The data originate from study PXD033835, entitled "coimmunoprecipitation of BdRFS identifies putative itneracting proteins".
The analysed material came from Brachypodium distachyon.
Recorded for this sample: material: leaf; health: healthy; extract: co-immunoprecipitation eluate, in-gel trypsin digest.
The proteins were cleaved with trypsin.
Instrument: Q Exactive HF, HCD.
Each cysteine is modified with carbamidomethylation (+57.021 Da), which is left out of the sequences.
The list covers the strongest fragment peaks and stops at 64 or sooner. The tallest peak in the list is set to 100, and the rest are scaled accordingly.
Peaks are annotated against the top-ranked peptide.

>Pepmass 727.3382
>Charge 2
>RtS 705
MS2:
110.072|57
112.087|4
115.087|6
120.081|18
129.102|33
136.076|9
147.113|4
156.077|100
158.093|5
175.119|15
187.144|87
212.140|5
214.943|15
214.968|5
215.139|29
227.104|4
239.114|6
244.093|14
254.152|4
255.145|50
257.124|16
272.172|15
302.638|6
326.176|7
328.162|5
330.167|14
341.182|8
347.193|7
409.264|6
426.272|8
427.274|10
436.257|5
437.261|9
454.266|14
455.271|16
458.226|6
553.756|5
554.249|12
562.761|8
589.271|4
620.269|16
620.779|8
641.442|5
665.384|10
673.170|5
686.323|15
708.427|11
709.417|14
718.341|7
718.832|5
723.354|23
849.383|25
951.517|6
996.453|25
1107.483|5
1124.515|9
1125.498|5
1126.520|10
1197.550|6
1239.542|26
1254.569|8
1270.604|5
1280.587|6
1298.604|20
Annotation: y1 = 156.077, y2 = 257.124, y3 = 328.162, y6 = 686.323, y7 = 849.383, y8 = 996.453, y9 = 1124.515, y9++ = 562.761, y10 = 1239.542, y10++ = 620.269, b2 = 215.139, b3 = 330.167, b4 = 458.226, b9 = 1126.520, b10 = 1197.550, b11 = 1298.604, y2-H2O = 239.114, y9-NH3 = 1107.483, y9-H2O++ = 553.756, y9-NH3++ = 554.249, b11-H2O = 1280.587, a2 = 187.144, a11 = 1270.604, precursor-H2O++ = 718.341, precursor-NH3++ = 718.832, int DQ = 244.093, immonium H = 110.072, immonium R-NH3 = 112.087, immonium F = 120.081, immonium Y = 136.076
Leading candidate: TLDQFYSRDATH (very high, 99%)
Modifications: none; Molecular formula: C63H92N18O22; Precursor error: -1.0 ppm; Explained intensity: 62%; Cleavages seen: 8 of 11; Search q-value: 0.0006; Order taken from the database: T1-L2, S7-D9